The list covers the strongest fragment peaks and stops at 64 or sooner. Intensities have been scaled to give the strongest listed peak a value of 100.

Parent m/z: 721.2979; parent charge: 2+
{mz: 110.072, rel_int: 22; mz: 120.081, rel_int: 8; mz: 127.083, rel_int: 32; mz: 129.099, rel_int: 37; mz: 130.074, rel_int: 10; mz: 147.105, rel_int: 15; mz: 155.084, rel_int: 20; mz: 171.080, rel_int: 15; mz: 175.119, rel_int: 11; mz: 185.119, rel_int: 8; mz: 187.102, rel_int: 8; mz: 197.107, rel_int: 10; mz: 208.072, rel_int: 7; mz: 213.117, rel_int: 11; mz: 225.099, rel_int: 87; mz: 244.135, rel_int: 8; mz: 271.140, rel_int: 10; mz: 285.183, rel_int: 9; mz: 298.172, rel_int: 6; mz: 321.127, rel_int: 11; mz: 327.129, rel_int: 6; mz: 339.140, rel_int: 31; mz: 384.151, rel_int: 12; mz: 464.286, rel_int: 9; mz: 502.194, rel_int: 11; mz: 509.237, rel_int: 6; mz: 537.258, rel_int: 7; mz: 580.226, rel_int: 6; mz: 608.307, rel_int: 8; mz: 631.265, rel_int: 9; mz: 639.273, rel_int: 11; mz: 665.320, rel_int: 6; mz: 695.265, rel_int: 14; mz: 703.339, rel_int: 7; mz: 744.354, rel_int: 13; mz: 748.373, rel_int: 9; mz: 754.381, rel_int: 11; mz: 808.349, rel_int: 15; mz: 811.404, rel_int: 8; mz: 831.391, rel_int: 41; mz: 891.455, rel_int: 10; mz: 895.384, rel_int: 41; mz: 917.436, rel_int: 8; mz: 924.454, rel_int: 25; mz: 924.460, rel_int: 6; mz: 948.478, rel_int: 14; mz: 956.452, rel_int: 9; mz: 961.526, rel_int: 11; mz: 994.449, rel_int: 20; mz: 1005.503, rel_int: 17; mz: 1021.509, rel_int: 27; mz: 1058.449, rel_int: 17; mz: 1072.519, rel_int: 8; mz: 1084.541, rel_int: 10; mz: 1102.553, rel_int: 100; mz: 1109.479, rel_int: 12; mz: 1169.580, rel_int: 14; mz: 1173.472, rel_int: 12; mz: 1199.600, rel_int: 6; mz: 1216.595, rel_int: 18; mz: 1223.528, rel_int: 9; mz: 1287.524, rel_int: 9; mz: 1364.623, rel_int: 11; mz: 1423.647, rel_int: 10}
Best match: GPNDYSLDEM(+15.99)ER, probability 90%
PTMs: oxidation on M10 | Elemental formula: C58H88N16O25S | Calculated monoisotopic mass: 1440.5827 Da | Share of listed intensity explained: 20% | Bonds covered: 7 of 11 | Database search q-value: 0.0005
Marked peaks: 155.084: b2, 175.119: y1, 384.151: b4, 631.265: y5-CH4SO, 695.265: y5, 744.354: y6-CH4SO, 808.349: y6, 895.384: y7, 994.449: y8-CH4SO, 1058.449: y8, 1109.479: y9-CH4SO, 1173.472: y9, 1287.524: y10

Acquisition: The proteins were cleaved with trypsin.